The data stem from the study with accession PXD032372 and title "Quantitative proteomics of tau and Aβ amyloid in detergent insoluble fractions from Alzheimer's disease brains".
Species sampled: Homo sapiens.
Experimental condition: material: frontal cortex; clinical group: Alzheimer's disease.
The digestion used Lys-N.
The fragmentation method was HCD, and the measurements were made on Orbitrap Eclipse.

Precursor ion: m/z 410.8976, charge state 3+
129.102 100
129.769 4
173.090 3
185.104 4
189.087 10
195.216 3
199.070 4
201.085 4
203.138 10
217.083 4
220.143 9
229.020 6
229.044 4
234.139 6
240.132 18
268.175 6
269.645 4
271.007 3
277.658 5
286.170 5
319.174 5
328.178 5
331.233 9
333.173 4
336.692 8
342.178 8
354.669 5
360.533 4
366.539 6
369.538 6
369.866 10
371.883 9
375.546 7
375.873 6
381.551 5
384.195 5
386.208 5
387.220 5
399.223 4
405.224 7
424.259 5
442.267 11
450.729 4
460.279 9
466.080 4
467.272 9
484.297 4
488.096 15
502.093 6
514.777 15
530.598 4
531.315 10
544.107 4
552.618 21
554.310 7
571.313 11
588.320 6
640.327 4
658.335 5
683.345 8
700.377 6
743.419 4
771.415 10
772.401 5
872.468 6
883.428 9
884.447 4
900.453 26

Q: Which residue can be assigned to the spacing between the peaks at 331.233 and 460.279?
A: With a residue mass of 129.043, glutamate (E) matches the gap of 129.046.

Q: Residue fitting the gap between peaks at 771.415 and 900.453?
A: Delta = 129.038; match: glutamate (E) (residue mass 129.043).

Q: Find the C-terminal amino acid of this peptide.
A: Alanine, i.e. A.

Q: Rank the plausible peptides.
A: KRAQSEAEKLA
Match probability: 99%

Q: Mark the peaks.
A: 203.138 -> y2 | 234.139 -> b4-NH3^2+ | 268.175 -> b2-NH3 | 277.658 -> b5-NH3^2+ | 286.170 -> b5^2+ | 331.233 -> y3 | 342.178 -> b6-NH3^2+ | 386.208 -> b7^2+ | 405.224 -> p-NH3^3+ | 442.267 -> y4-H2O | 450.729 -> b8^2+ | 460.279 -> y4 | 467.272 -> b4-NH3 | 484.297 -> b4 | 514.777 -> b9^2+ | 531.315 -> y5 | 554.310 -> b5-NH3 | 571.313 -> b10^2+ | 683.345 -> b6-NH3 | 700.377 -> b6 | 743.419 -> a7 | 771.415 -> b7 | 883.428 -> b8-NH3 | 900.453 -> b8

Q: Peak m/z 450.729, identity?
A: m/z 450.729 = b8^2+; the first 8 residues (KRAQSEAE), charge 2+.

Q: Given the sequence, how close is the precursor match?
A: Calc. m/z 410.8982, error -1.5 ppm.